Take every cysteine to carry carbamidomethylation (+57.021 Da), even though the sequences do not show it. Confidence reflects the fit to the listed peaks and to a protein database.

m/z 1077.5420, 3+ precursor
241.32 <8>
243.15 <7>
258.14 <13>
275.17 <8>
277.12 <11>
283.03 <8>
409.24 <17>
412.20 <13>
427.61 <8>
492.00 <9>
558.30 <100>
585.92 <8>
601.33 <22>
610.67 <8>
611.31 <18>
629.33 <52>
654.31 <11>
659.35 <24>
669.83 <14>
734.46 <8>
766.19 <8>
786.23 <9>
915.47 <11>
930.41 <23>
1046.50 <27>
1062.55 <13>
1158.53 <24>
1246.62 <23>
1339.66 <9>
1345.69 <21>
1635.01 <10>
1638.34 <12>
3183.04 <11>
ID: GYPPTIPGDAALEFEVEVVSLMQQTPWQK, probability 0.90
Mass error: +1.1 ppm | Intensity explained: 63% | Bond coverage: 8 of 28 | Protein: peptidylprolyl isomerase (fkbp11, A0A671X563) | Location: 121-149 | Protein's organism: Sparus aurata
Annotation:
241.32 <8> "n/a"
243.15 <7> "n/a"
258.14 <13> "y2-NH3"
275.17 <8> "y2"
277.12 <11> "int. EF"
283.03 <8> "n/a"
409.24 <17> "int. PPTI"
412.20 <13> "int. PWQ"
427.61 <8> "n/a"
492.00 <9> "n/a"
558.30 <100> "y4"
585.92 <8> "n/a"
601.33 <22> "a6"
610.67 <8> "n/a"
611.31 <18> "b6-H2O"
629.33 <52> "b6"
654.31 <11> "n/a"
659.35 <24> "y5"
669.83 <14> "n/a"
734.46 <8> "n/a"
766.19 <8> "n/a"
786.23 <9> "n/a"
915.47 <11> "y7"
930.41 <23> "n/a"
1046.50 <27> "y8"
1062.55 <13> "n/a"
1158.53 <24> "n/a"
1246.62 <23> "y10"
1339.66 <9> "n/a"
1345.69 <21> "y11"
1635.01 <10> "n/a"
1638.34 <12> "n/a"
3183.04 <11> "n/a"

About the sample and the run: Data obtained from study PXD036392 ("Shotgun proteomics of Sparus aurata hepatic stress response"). In terms of species, the sample is from Sparus aurata. The sample: material: liver; trial: net handling; time: 45 days. The protease here was trypsin. Source instrument: Q Exactive.